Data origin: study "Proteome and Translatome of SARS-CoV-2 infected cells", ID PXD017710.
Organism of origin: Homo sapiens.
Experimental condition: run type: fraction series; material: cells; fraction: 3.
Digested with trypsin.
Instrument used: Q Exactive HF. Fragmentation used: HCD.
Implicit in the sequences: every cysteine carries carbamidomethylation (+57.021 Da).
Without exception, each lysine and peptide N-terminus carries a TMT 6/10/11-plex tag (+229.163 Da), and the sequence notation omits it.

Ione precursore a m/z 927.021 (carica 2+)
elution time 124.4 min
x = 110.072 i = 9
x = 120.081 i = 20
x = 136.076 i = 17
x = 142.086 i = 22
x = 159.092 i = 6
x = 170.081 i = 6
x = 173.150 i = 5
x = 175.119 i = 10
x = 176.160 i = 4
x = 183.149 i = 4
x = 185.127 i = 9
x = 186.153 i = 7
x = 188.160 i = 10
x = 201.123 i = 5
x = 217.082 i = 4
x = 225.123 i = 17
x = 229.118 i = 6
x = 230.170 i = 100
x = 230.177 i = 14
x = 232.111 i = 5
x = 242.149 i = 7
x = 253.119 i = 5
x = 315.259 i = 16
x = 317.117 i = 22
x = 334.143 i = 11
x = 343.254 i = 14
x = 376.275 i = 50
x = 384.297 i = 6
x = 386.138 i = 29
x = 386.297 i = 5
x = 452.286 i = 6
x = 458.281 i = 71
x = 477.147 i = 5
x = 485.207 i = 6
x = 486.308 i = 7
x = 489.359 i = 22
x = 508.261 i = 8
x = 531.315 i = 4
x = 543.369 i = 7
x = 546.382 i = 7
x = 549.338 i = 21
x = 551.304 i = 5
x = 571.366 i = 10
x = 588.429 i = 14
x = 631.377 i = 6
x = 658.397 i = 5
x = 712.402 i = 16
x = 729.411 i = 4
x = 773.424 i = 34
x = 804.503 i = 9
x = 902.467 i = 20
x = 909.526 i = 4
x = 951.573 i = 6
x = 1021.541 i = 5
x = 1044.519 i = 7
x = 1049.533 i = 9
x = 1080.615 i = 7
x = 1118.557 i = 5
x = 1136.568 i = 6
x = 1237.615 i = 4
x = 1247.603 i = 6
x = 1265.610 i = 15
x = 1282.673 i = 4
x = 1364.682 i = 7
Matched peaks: 120.081 = immonium F, 201.123 = internal-IS, 217.082 = internal-SE, 229.118 = internal-DI, 230.170 = intact tag, 315.259 = a1, 343.254 = b1, 376.275 = y1, 458.281 = b2, 489.359 = y2, 543.369 = a3, 571.366 = b3, 588.429 = y3, 658.397 = b4, 773.424 = b5, 804.503 = y5, 902.467 = b6, 951.573 = y6, 1021.541 = a7, 1049.533 = b7, 1080.615 = y7, 1118.557 = b8-H2O, 1136.568 = b8, 1237.615 = a9, 1247.603 = b9-H2O, 1265.610 = b9, 1282.673 = y9, 1364.682 = b10
Candidate sequences:
1) LDISDEFSEVIK (99%)
Modified residues: only the fixed ones | Chemical formula: C78[13C]8H139N15[15N]2O27 | Backbone bonds with an ion: 11 of 11 | Precursor neutral mass: 1852.027 Da | Residues the ladder does not order: none